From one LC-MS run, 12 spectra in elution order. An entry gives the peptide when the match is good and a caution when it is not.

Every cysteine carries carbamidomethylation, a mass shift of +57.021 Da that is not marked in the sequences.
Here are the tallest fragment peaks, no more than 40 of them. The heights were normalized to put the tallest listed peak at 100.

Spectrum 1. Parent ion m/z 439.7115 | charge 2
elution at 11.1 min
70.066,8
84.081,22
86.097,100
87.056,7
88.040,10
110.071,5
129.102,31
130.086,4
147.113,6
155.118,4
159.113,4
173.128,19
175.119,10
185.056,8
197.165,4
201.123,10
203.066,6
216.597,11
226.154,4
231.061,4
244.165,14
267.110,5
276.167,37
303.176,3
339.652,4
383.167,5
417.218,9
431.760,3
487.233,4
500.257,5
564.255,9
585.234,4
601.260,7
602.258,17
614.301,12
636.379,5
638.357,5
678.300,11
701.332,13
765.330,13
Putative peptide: LSNM(ox)NQR (prob. 50%); ISNM(ox)NQR (prob. 50%)
Leucine and isoleucine cannot be told apart here.
Observed mass: 877.408 Da
Fragment matches for the first candidate:
70.066,8 unknown
84.081,22 unknown
86.097,100 Imm-L/I
87.056,7 Imm-N
88.040,10 unknown
110.071,5 unknown
129.102,31 unknown
130.086,4 unknown
147.113,6 unknown
155.118,4 unknown
159.113,4 unknown
173.128,19 a2
175.119,10 y1
185.056,8 unknown
197.165,4 unknown
201.123,10 b2
203.066,6 unknown
216.597,11 unknown
226.154,4 unknown
231.061,4 unknown
244.165,14 unknown
267.110,5 unknown
276.167,37 unknown
303.176,3 y2
339.652,4 y5^2
383.167,5 y6^2
417.218,9 y3
431.760,3 unknown
487.233,4 unknown
500.257,5 y4-64
564.255,9 y4
585.234,4 unknown
601.260,7 unknown
602.258,17 unknown
614.301,12 y5-64
636.379,5 unknown
638.357,5 unknown
678.300,11 y5
701.332,13 y6-64
765.330,13 y6

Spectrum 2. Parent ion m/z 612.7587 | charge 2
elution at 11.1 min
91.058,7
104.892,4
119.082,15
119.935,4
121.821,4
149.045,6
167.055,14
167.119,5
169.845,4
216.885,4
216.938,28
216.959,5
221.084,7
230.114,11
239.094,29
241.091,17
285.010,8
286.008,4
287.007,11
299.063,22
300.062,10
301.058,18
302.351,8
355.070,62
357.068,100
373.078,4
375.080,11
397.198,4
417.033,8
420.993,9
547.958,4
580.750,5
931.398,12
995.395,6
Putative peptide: TQGTGSM(ox)SHM(ox)R (prob. 60%); anything else (prob. 40%)
Observed mass: 1223.503 Da
Fragment matches:
91.058,7 unknown
104.892,4 unknown
119.082,15 unknown
119.935,4 unknown
121.821,4 unknown
149.045,6 unknown
167.055,14 unknown
167.119,5 unknown
169.845,4 unknown
216.885,4 unknown
216.938,28 unknown
216.959,5 unknown
221.084,7 unknown
230.114,11 b2
239.094,29 unknown
241.091,17 unknown
285.010,8 unknown
286.008,4 unknown
287.007,11 unknown
299.063,22 unknown
300.062,10 unknown
301.058,18 unknown
302.351,8 unknown
355.070,62 unknown
357.068,100 unknown
373.078,4 unknown
375.080,11 unknown
397.198,4 unknown
417.033,8 unknown
420.993,9 unknown
547.958,4 unknown
580.750,5 unknown
931.398,12 unknown
995.395,6 y9

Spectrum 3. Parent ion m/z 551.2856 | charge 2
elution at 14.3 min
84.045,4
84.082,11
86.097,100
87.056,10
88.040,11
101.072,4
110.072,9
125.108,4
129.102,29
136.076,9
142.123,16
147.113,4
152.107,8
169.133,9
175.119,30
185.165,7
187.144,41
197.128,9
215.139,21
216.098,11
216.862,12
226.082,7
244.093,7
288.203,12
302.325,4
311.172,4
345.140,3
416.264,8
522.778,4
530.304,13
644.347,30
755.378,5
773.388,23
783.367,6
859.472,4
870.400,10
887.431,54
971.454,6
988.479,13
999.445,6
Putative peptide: LTNENNQLR (prob. 99%)
Modified residues: none
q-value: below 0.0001
Protein match: Axonemal p66.0 (QR46_3321, A0A132NRN7)
Species: Giardia duodenalis
Observed mass: 1100.557 Da
Residues whose order the peaks leave open: none
Fragment matches:
84.045,4 Imm-E-18
84.082,11 unknown
86.097,100 Imm-L/I
87.056,10 Imm-N
88.040,11 unknown
101.072,4 Imm-Q
110.072,9 unknown
125.108,4 unknown
129.102,29 unknown
136.076,9 unknown
142.123,16 unknown
147.113,4 unknown
152.107,8 unknown
169.133,9 unknown
175.119,30 y1
185.165,7 unknown
187.144,41 a2
197.128,9 b2-18
215.139,21 b2
216.098,11 internal-TN
216.862,12 unknown
226.082,7 internal-NE-18
244.093,7 internal-NE
288.203,12 y2
302.325,4 unknown
311.172,4 b3-18
345.140,3 internal-TNE
416.264,8 y3
522.778,4 unknown
530.304,13 y4
644.347,30 y5
755.378,5 y6-18
773.388,23 y6
783.367,6 unknown
859.472,4 unknown
870.400,10 y7-17
887.431,54 y7
971.454,6 y8-17
988.479,13 y8
999.445,6 unknown

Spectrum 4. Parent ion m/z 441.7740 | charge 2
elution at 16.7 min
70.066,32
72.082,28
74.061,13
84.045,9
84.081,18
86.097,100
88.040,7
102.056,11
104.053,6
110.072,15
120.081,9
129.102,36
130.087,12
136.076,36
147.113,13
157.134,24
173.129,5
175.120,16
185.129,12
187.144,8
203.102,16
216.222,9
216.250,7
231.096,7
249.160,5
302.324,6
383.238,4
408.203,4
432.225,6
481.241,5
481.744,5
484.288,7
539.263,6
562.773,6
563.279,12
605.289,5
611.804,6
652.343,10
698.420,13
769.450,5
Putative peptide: LATLTHVK (prob. 99%)
Modified residues: none
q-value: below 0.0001
Observed mass: 881.533 Da
Residues whose order the peaks leave open: T3-L4, H6-V7
Fragment matches:
70.066,32 unknown
72.082,28 Imm-V
74.061,13 Imm-T
84.045,9 unknown
84.081,18 Imm-K-17
86.097,100 Imm-L/I
88.040,7 unknown
102.056,11 unknown
104.053,6 unknown
110.072,15 Imm-H
120.081,9 unknown
129.102,36 y1-18
130.087,12 y1-17
136.076,36 unknown
147.113,13 y1
157.134,24 a2
173.129,5 unknown
175.120,16 unknown
185.129,12 b2
187.144,8 unknown
203.102,16 unknown
216.222,9 unknown
216.250,7 unknown
231.096,7 unknown
249.160,5 unknown
302.324,6 unknown
383.238,4 y3
408.203,4 unknown
432.225,6 unknown
481.241,5 unknown
481.744,5 unknown
484.288,7 y4
539.263,6 unknown
562.773,6 unknown
563.279,12 unknown
605.289,5 unknown
611.804,6 unknown
652.343,10 unknown
698.420,13 y6
769.450,5 y7

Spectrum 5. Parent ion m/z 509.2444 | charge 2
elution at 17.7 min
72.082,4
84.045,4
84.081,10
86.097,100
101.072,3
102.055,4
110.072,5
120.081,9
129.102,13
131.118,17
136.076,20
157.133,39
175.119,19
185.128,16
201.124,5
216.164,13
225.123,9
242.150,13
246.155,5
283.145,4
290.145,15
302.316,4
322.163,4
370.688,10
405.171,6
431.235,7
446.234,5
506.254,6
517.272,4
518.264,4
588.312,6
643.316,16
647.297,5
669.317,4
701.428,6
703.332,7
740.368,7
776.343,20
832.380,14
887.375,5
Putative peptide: LQEELDDR (prob. 99%)
Modified residues: none
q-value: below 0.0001
Protein match: Axoneme-associated protein GASP-180 (QR46_0643, A0A132NZ22)
Species: Giardia duodenalis
Observed mass: 1016.474 Da
Residues whose order the peaks leave open: L1-Q2
Fragment matches:
72.082,4 unknown
84.045,4 Imm-E-18
84.081,10 unknown
86.097,100 Imm-L/I
101.072,3 Imm-Q
102.055,4 Imm-E
110.072,5 unknown
120.081,9 unknown
129.102,13 unknown
131.118,17 unknown
136.076,20 unknown
157.133,39 unknown
175.119,19 y1
185.128,16 unknown
201.124,5 unknown
216.164,13 unknown
225.123,9 b2-17
242.150,13 b2
246.155,5 unknown
283.145,4 unknown
290.145,15 y2
302.316,4 unknown
322.163,4 unknown
370.688,10 unknown
405.171,6 y3
431.235,7 unknown
446.234,5 unknown
506.254,6 unknown
517.272,4 unknown
518.264,4 y4
588.312,6 unknown
643.316,16 unknown
647.297,5 y5
669.317,4 unknown
701.428,6 unknown
703.332,7 unknown
740.368,7 unknown
776.343,20 y6
832.380,14 unknown
887.375,5 y7-17

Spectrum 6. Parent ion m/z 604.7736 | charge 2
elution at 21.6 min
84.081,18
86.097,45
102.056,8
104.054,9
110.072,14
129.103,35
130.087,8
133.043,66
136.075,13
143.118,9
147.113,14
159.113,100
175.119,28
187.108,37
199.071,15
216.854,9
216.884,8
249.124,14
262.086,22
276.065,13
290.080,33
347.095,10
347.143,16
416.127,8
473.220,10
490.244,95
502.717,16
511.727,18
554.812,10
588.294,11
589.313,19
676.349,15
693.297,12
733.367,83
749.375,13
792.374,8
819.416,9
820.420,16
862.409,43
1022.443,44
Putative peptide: SVCEGSVPSMR (prob. 99%)
Modified residues: only the fixed ones
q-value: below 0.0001
Observed mass: 1207.533 Da
Residues whose order the peaks leave open: S1-V2, P8-M10
Fragment matches:
84.081,18 unknown
86.097,45 unknown
102.056,8 Imm-E
104.054,9 Imm-M
110.072,14 unknown
129.103,35 unknown
130.087,8 unknown
133.043,66 Imm-C(cam)
136.075,13 unknown
143.118,9 unknown
147.113,14 unknown
159.113,100 a2
175.119,28 y1
187.108,37 b2
199.071,15 unknown
216.854,9 unknown
216.884,8 unknown
249.124,14 unknown
262.086,22 internal-CE-28
276.065,13 unknown
290.080,33 internal-CE
347.095,10 unknown
347.143,16 unknown
416.127,8 unknown
473.220,10 y4-17
490.244,95 y4
502.717,16 y9-18^2
511.727,18 y9^2
554.812,10 unknown
588.294,11 unknown
589.313,19 y5
676.349,15 y6
693.297,12 unknown
733.367,83 y7
749.375,13 unknown
792.374,8 unknown
819.416,9 unknown
820.420,16 unknown
862.409,43 y8
1022.443,44 y9

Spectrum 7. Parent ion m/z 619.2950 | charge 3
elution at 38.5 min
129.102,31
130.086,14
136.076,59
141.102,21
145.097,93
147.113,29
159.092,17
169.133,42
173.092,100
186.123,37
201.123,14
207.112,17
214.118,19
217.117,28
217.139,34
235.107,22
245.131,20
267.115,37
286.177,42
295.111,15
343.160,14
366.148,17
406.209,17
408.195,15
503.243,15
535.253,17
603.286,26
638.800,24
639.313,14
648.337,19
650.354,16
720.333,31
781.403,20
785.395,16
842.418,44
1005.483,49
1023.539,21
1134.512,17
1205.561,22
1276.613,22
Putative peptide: TALMYAAEYGHLECVK (prob. 99%)
Modified residues: only the fixed ones
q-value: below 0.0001
Observed mass: 1854.863 Da
Residues whose order the peaks leave open: T1-A2, C14-V15
Fragment matches:
129.102,31 y1-18
130.086,14 y1-17
136.076,59 Imm-Y
141.102,21 unknown
145.097,93 a2
147.113,29 y1
159.092,17 unknown
169.133,42 unknown
173.092,100 b2
186.123,37 unknown
201.123,14 unknown
207.112,17 internal-YA-28
214.118,19 unknown
217.117,28 unknown
217.139,34 internal-LM-28
235.107,22 internal-YA
245.131,20 internal-LM
267.115,37 internal-MY-28
286.177,42 b3
295.111,15 internal-MY
343.160,14 unknown
366.148,17 internal-MYA
406.209,17 y3
408.195,15 internal-LMY
503.243,15 y8^2
535.253,17 y4
603.286,26 y10^2
638.800,24 y11^2
639.313,14 unknown
648.337,19 y5
650.354,16 unknown
720.333,31 y12^2
781.403,20 unknown
785.395,16 y6
842.418,44 y7
1005.483,49 y8
1023.539,21 unknown
1134.512,17 y9
1205.561,22 y10
1276.613,22 y11

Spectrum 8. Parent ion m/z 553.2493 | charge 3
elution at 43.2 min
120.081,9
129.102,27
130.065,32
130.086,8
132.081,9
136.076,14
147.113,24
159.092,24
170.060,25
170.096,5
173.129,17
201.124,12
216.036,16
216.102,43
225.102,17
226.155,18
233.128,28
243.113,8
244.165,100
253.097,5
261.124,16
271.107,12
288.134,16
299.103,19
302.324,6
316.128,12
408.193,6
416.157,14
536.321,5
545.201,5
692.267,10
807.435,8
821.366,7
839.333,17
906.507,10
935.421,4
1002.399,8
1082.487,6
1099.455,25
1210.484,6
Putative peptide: WEPYFFEHYDPK (prob. 90%)
Modified residues: none
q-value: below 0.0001
Protein match: Protein Translation Elongation Factor 1B subunitbeta (EF-1Bb)/1-gamma (QR46_0983, A0A132NY55)
Species: Giardia duodenalis
Observed mass: 1656.726 Da
Residues whose order the peaks leave open: W1-E2, P3-Y4, F6-D10
Fragment matches:
120.081,9 Imm-F
129.102,27 y1-18
130.065,32 unknown
130.086,8 y1-17
132.081,9 unknown
136.076,14 Imm-Y
147.113,24 y1
159.092,24 Imm-W
170.060,25 unknown
170.096,5 unknown
173.129,17 unknown
201.124,12 unknown
216.036,16 unknown
216.102,43 unknown
225.102,17 unknown
226.155,18 y2-18
233.128,28 unknown
243.113,8 unknown
244.165,100 y2
253.097,5 unknown
261.124,16 unknown
271.107,12 unknown
288.134,16 a2
299.103,19 unknown
302.324,6 unknown
316.128,12 b2
408.193,6 internal-PYF
416.157,14 internal-HYD
536.321,5 unknown
545.201,5 internal-EHYD
692.267,10 unknown
807.435,8 unknown
821.366,7 unknown
839.333,17 unknown
906.507,10 unknown
935.421,4 y7
1002.399,8 unknown
1082.487,6 y8
1099.455,25 unknown
1210.484,6 unknown

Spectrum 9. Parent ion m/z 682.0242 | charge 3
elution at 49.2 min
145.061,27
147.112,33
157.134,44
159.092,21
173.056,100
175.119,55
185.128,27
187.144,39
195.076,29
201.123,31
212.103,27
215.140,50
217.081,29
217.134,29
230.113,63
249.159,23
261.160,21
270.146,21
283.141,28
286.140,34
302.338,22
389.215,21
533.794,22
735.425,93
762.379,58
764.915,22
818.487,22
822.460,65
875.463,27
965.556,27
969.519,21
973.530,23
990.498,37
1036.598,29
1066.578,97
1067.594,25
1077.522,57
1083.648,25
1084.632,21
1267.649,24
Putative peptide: TQSSILFSNPFSPLNVHR (prob. 90%)
Modified residues: none
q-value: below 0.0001
Observed mass: 2043.051 Da
Residues whose order the peaks leave open: T1-Q2, S3-F7, S8-N9, P13-H17
Fragment matches:
145.061,27 unknown
147.112,33 unknown
157.134,44 unknown
159.092,21 unknown
173.056,100 unknown
175.119,55 y1
185.128,27 unknown
187.144,39 unknown
195.076,29 unknown
201.123,31 unknown
212.103,27 b2-18
215.140,50 unknown
217.081,29 unknown
217.134,29 unknown
230.113,63 b2
249.159,23 unknown
261.160,21 unknown
270.146,21 unknown
283.141,28 unknown
286.140,34 unknown
302.338,22 unknown
389.215,21 unknown
533.794,22 y9^2
735.425,93 y6
762.379,58 unknown
764.915,22 unknown
818.487,22 unknown
822.460,65 y7
875.463,27 unknown
965.556,27 unknown
969.519,21 y8
973.530,23 unknown
990.498,37 unknown
1036.598,29 unknown
1066.578,97 y9
1067.594,25 unknown
1077.522,57 unknown
1083.648,25 unknown
1084.632,21 unknown
1267.649,24 y11

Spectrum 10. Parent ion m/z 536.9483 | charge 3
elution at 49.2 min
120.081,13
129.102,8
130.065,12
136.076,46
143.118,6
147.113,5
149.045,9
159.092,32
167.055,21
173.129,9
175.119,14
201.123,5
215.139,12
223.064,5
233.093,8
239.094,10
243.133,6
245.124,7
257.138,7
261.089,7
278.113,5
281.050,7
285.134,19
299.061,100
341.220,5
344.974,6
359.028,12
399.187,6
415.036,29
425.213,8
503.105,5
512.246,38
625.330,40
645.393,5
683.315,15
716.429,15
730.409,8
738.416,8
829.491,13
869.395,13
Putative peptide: YNMEELIAELQKK (prob. 90%)
Modified residues: none
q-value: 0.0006
Protein match: Chromosome segregation protein SMC/ coiled-coil protein (QR46_4675, A0A132NNJ6)
Species: Giardia duodenalis
Observed mass: 1607.823 Da
Residues whose order the peaks leave open: Y1-N2, M3-I7, E9-K12
Fragment matches:
120.081,13 unknown
129.102,8 y1-18
130.065,12 unknown
136.076,46 Imm-Y
143.118,6 unknown
147.113,5 y1
149.045,9 unknown
159.092,32 unknown
167.055,21 unknown
173.129,9 unknown
175.119,14 unknown
201.123,5 unknown
215.139,12 unknown
223.064,5 unknown
233.093,8 unknown
239.094,10 unknown
243.133,6 unknown
245.124,7 unknown
257.138,7 unknown
261.089,7 b2-17
278.113,5 b2
281.050,7 unknown
285.134,19 unknown
299.061,100 unknown
341.220,5 unknown
344.974,6 unknown
359.028,12 unknown
399.187,6 unknown
415.036,29 unknown
425.213,8 unknown
503.105,5 unknown
512.246,38 unknown
625.330,40 unknown
645.393,5 y5
683.315,15 unknown
716.429,15 y6
730.409,8 unknown
738.416,8 unknown
829.491,13 unknown
869.395,13 unknown
Likely interfering peptide: HFPSVDWLISYSR, charge 3, m/z 536.27; its peaks: y1 175.119, b2 285.134, y3 425.213, y4 512.246, y5 625.330, b6 683.315, y6 738.416, b7 869.395

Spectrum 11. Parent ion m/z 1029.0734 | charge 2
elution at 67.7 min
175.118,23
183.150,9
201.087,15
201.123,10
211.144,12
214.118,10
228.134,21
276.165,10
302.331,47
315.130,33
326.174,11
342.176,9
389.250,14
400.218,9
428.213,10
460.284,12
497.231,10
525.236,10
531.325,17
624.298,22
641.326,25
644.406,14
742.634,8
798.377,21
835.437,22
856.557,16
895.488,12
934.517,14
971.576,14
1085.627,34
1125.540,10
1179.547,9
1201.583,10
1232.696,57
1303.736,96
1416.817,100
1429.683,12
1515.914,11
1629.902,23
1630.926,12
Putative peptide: AENLNVLAFNDVLLAALTR (prob. 99%)
Modified residues: none
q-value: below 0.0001
Protein match: Kinesin-associated protein (QR46_1677, A0A132NW96)
Species: Giardia duodenalis
Observed mass: 2056.132 Da
Residues whose order the peaks leave open: A1-E2, N5-V6, V12-L13
Fragment matches:
175.118,23 y1
183.150,9 unknown
201.087,15 b2
201.123,10 unknown
211.144,12 unknown
214.118,10 internal-NV
228.134,21 internal-NL
276.165,10 y2
302.331,47 unknown
315.130,33 b3
326.174,11 unknown
342.176,9 internal-NLN
389.250,14 y3
400.218,9 a4
428.213,10 b4
460.284,12 y4
497.231,10 unknown
525.236,10 b5-17
531.325,17 y5
624.298,22 b6-17
641.326,25 b6
644.406,14 y6
742.634,8 unknown
798.377,21 unknown
835.437,22 unknown
856.557,16 y8
895.488,12 unknown
934.517,14 unknown
971.576,14 y9
1085.627,34 y10
1125.540,10 unknown
1179.547,9 unknown
1201.583,10 b11
1232.696,57 y11
1303.736,96 y12
1416.817,100 y13
1429.683,12 unknown
1515.914,11 unknown
1629.902,23 unknown
1630.926,12 unknown

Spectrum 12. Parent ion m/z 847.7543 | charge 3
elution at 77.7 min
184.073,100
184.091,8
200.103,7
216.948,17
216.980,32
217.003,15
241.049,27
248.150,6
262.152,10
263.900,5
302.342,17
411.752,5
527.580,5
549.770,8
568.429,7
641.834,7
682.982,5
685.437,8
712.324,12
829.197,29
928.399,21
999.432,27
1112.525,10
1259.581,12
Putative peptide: QAIDAKDEVQIAFIASEYSAESR (prob. 90%)
Modified residues: none
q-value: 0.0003
Protein match: Putative annexin repeat protein (QR46_3708, A0A132NQN7)
Species: Giardia duodenalis
Observed mass: 2540.241 Da
Residues whose order the peaks leave open: Q1-A2, I3-Q10, I11-A12, S16-E17, Y18-E21, S22-R23
Fragment matches:
184.073,100 unknown
184.091,8 unknown
200.103,7 b2
216.948,17 unknown
216.980,32 unknown
217.003,15 unknown
241.049,27 unknown
248.150,6 unknown
262.152,10 y2
263.900,5 unknown
302.342,17 unknown
411.752,5 unknown
527.580,5 unknown
549.770,8 b10^2
568.429,7 unknown
641.834,7 b12^2
682.982,5 unknown
685.437,8 unknown
712.324,12 y6
829.197,29 unknown
928.399,21 y8
999.432,27 y9
1112.525,10 y10
1259.581,12 y11

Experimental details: The sample under study is from Giardia duodenalis assemblage B. Sample details: strain: WBC6; material: trophozoites; genotype: wild type (untransfected); medium: modified TYI-S-33. Protease: trypsin. Acquisition details: instrument Q Exactive HF, fragmentation HCD.